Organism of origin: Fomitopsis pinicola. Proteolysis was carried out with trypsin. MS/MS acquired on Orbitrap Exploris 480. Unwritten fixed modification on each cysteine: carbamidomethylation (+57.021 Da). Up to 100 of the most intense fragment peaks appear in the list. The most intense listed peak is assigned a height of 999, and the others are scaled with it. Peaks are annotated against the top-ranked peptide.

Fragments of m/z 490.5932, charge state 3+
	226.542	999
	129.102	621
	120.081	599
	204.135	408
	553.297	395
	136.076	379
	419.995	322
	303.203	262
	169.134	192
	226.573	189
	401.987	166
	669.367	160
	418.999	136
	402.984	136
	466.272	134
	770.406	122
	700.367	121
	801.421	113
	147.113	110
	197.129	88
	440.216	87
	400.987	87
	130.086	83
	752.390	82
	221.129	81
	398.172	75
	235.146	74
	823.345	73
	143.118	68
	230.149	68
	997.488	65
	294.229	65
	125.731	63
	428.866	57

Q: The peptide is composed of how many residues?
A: Length: 14 residues.

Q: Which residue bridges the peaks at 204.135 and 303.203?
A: The gap amounts to 99.068; the matching residue is valine (V) at residue mass 99.068.

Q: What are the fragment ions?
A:
- imm. F, 120.08
- y(1)-H2O, 129.10
- y(1)-NH3, 130.09
- imm. Y, 136.08
- y(1), 147.11
- int. PV-CO, 169.13
- int. PV, 197.13
- y(2), 204.14
- b(2), 230.15
- y(3), 303.20
- int. FSY, 398.17
- int. PVGGE, 440.22
- y(4), 466.27
- y(5), 553.30
- b(7), 669.37
- y(6), 700.37
- b(8)-H2O, 752.39
- b(8), 770.41
- y(7), 801.42

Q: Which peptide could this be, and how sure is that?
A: KTPVGGETFSYVGK
Chance of being right: 99%

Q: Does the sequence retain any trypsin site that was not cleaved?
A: 1; cleavage was missed after K1.

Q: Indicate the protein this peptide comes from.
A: Calnexin (DAEQUDRAFT_808914, A0A165T5L9, Daedalea quercina), residues 1047 to 1060; it is shared, with other genes numbering 1.